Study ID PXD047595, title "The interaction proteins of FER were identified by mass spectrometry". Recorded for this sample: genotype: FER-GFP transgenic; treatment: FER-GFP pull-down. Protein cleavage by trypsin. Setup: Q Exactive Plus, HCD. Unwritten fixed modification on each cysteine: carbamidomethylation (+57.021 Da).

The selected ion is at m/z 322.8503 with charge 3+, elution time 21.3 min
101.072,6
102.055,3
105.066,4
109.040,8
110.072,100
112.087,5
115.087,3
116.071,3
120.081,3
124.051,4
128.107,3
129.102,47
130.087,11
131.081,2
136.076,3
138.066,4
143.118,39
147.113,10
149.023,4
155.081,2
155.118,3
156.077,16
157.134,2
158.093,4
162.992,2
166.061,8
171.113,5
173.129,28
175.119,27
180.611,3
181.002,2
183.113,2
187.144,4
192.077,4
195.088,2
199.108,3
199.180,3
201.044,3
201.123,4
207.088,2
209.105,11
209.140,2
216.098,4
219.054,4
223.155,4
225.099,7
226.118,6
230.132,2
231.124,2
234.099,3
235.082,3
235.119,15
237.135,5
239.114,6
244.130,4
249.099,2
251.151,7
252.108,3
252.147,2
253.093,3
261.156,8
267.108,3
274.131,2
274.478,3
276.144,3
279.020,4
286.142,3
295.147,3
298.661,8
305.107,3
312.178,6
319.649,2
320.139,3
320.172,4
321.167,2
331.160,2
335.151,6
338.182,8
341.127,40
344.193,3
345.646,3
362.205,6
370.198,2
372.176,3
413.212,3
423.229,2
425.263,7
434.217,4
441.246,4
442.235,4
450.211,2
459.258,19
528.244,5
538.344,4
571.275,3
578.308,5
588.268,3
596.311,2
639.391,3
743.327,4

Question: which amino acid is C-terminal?
K = lysine.

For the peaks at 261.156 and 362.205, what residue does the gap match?
The gap comes to 101.049. The residue that fits is threonine (T), residue mass 101.048.

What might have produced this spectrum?
AVTVHPTNK (confidence 0.99)

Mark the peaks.
mz,ion
110.072,H immonium
129.102,y1-H2O
130.087,y1-NH3
131.081,y2++
143.118,a2
147.113,y1
171.113,b2
230.132,y4++
244.130,y2-NH3
261.156,y2
298.661,y5++
320.172,TVH-H2O internal
338.182,TVH internal
344.193,y3-H2O
362.205,y3
441.246,y4-H2O
442.235,y4-NH3
450.211,HPTN internal
459.258,y4
578.308,y5-H2O
596.311,y5

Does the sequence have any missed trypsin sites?
No missed sites.

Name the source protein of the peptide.
Pre-mRNA-processing factor 19 homolog 2 (PRP19B, O22785), residues 314 to 322; the same sequence is also encoded elsewhere (other genes: 2).